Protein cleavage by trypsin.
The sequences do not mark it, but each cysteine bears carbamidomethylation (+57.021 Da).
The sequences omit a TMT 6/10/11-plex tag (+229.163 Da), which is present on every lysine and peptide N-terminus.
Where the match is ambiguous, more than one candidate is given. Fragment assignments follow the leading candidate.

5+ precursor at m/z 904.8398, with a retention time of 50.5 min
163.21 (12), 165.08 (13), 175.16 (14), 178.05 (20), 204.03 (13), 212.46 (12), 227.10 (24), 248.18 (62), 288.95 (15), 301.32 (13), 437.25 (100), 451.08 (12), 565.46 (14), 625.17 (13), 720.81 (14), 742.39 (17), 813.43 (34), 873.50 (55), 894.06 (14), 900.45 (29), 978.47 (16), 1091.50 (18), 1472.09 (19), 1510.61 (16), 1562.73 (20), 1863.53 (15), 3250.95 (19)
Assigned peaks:
437.25: y5²⁺
742.39: b5
813.43: b6
873.50: y5
900.45: y14²⁺
Peptide call: TPEGQAPEEIIM[+15.9949]DQHEEIEAVEPEASAEQVDPRDEK (about even)
Observed mass: 4519.163 Da